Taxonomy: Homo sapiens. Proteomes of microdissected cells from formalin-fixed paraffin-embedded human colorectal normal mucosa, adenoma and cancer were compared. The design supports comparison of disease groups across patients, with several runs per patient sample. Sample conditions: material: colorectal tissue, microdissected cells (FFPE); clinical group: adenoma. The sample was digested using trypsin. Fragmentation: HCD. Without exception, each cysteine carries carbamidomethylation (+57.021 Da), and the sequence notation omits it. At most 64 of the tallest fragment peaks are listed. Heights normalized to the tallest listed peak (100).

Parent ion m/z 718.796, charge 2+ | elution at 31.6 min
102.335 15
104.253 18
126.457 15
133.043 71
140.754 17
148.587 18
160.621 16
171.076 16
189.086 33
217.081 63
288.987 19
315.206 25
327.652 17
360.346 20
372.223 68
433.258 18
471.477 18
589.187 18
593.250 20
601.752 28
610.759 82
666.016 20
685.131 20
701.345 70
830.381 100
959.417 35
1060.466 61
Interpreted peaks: 315.206 y(3) +PAK | 372.223 y(4) +G | 701.345 y(7) +AEE | 830.381 y(8) +E | 959.417 y(9) +E | 1060.466 y(10) +T | 610.759 y(11)++ +C | 217.081 b(2) +SE | 601.752 y(11)-H2O++ | 589.187 b(5)-H2O | 189.086 a(2) | 133.043 imm(C(cam))
Peptide matches: {"SECTEEAEEGPAK": "99%"}
Mods: only the fixed ones | Elemental formula: C56H89N15O27S | Intensity explained: 71% | Protein: Nuclear receptor corepressor 2 (NCOR2, Q9Y618) | Organism: Homo sapiens | Observed mass: 1435.577 Da | Order not fixed by the main ion series: S1-E2, A7-E9, P11-K13